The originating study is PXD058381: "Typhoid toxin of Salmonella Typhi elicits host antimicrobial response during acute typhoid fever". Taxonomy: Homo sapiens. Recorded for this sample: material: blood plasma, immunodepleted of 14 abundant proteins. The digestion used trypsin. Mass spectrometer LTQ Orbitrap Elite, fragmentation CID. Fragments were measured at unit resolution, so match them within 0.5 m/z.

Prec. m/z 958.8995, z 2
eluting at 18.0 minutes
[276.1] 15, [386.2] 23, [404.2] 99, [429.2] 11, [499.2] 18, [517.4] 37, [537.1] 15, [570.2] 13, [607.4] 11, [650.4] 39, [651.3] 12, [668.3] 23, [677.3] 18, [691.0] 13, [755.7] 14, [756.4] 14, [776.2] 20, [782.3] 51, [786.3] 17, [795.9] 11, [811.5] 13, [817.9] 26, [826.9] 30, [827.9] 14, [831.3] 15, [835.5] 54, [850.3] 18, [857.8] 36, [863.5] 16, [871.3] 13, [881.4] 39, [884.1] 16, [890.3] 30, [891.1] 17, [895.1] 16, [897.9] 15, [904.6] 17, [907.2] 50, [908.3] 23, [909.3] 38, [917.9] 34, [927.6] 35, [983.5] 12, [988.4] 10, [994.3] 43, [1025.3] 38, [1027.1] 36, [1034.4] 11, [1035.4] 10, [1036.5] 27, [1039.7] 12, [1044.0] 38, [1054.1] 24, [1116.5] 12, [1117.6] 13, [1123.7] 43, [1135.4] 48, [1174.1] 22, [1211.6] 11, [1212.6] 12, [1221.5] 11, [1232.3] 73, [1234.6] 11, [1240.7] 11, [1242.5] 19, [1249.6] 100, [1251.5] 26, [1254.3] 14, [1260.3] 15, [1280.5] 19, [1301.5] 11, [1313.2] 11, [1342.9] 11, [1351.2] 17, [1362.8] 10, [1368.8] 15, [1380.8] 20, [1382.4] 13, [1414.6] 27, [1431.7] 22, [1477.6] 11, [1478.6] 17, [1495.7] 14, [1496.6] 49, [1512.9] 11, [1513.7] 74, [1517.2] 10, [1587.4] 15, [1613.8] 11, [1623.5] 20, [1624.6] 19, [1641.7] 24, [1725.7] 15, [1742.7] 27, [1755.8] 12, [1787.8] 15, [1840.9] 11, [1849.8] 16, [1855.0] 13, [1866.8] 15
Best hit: SC(cam)C(cam)EEQNKVNC(triox)LQTR
Confidence: fairly high, 90%
Runners-up: none
Chemical formula: C71H121N25O31S3 | Share of listed intensity explained: 42% | Backbone bonds with an ion: 11 of 14 | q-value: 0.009 | Protein: Afamin (AFM, P43652) | Taxon: Homo sapiens
Annotation:
m/z 276.1: y2
m/z 386.2: y3-H2O
m/z 404.2: y3
m/z 499.2: y4-H2O
m/z 517.4: y4
m/z 537.1: b4
m/z 668.3: y5
m/z 691.0: y11++
m/z 776.2: b6-H2O
m/z 782.3: y6
m/z 835.5: y13++
m/z 881.4: y7
m/z 890.3: b7-H2O
m/z 891.1: b7-H2O isotope
m/z 1036.5: b8
m/z 1117.6: b9-H2O
m/z 1123.7: y9
m/z 1135.4: b9
m/z 1234.6: y10-NH3
m/z 1249.6: b10
m/z 1251.5: y10
m/z 1380.8: y11
m/z 1382.4: b11-H2O
m/z 1495.7: b12-H2O
m/z 1496.6: b12-NH3
m/z 1513.7: b12
m/z 1623.5: b13-H2O
m/z 1641.7: b13
m/z 1725.7: b14-NH3
m/z 1742.7: b14